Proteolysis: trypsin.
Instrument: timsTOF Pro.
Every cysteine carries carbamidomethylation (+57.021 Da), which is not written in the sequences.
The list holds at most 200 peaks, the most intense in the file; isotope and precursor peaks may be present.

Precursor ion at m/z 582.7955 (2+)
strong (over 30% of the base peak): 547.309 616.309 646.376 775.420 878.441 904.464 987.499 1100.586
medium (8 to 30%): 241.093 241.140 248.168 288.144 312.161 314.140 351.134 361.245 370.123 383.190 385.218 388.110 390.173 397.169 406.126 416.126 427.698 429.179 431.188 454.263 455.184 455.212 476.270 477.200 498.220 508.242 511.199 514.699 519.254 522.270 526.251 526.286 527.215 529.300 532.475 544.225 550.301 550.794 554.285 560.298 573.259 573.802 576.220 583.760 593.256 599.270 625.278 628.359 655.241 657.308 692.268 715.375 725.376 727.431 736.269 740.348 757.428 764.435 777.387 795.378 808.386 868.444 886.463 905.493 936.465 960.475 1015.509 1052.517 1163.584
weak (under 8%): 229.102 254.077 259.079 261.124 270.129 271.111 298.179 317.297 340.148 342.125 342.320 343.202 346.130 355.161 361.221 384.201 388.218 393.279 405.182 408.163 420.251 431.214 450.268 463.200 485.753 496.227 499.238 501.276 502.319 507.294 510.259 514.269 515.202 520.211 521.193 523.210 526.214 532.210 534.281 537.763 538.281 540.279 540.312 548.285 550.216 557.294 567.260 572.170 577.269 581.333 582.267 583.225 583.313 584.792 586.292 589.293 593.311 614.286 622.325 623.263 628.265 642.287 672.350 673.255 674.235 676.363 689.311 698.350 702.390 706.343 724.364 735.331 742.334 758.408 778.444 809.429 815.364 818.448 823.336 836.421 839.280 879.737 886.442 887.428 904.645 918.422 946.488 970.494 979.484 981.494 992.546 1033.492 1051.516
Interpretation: IM[Oxidation]EEVADLTK
Match confidence: firm, 99%
Mods: oxidation on M2 | Chemical formula: C49H85N11O19S | Calculated mass: 1163.5744 Da | Error: +1.8 ppm | Matched intensity: 28% | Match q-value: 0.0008 | Neutral mass: 1163.576 Da
Identified fragments:
mz,ion
261.124,b2
361.245,y3
388.218,y7++
390.173,b3
406.126,int. M[Oxidation]EE
455.212,b4-CH4SO
476.270,y4
526.251,y9++
529.300,y5-H2O
547.309,y5
550.794,prec-CH4SO++
554.285,b5-CH4SO
628.359,y6-H2O
646.376,y6
689.311,b6
740.348,b7-CH4SO
775.420,y7
886.463,y8-H2O
887.428,y8-NH3
904.464,y8
987.499,y9-CH4SO
1033.492,y9-H2O